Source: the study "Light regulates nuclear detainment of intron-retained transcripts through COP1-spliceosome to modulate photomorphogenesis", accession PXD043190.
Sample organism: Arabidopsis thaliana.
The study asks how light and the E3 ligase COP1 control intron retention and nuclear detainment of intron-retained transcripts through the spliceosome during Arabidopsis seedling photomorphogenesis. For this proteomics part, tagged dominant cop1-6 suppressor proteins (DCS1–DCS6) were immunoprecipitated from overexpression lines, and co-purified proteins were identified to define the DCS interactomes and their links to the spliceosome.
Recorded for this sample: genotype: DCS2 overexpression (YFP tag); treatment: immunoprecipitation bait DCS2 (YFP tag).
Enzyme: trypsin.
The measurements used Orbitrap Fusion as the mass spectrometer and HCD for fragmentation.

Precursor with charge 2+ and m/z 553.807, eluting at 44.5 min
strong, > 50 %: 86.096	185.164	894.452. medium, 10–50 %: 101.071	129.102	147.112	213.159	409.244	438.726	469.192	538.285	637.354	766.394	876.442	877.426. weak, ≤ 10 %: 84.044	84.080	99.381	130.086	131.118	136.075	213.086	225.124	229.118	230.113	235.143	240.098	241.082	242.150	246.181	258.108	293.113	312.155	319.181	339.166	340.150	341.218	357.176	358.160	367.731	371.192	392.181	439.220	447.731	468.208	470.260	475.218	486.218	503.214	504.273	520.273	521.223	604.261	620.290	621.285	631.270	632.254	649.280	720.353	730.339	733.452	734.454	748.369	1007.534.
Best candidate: VIQEVEYVK
Match confidence: 99%
Monoisotopic mass: 1105.6019 Da | Share of listed intensity explained: 87% | Measured neutral mass: 1105.599 Da | Specificity: one end was not made by the enzyme | Residues the ladder does not order: none
Peak identities: a2 at 185.164, y7 at 894.452, immonium L/I at 86.096, y6 at 766.394, y7-NH3 at 877.426, y7-H2O++ at 438.726, b2 at 213.159, y5 at 637.354, y4 at 538.285, y3 at 409.244, immonium Q at 101.071, y1 at 147.112, y1-H2O at 129.102, y7-H2O at 876.442, y2 at 246.181, internal EVE-H2O at 340.150, internal QE at 258.108, y8 at 1007.534, immonium E-H2O at 84.044, internal EV at 229.118, internal VEY at 392.181, internal IQ at 242.150, internal QEVE at 486.218, internal QEV at 357.176, internal EVE at 358.160, b3 at 341.218, y1-NH3 at 130.086, internal EVEY at 521.223, y4-H2O at 520.273, immonium Y at 136.075, y8++ at 504.273, immonium K-NH3 at 84.080, b4 at 470.260, y7++ at 447.731, y7-NH3++ at 439.220, internal EY at 293.113, internal QE-CO at 230.113, internal QEV-H2O at 339.166, internal QE-H2O at 240.098, internal IQE at 371.192, y5++ at 319.181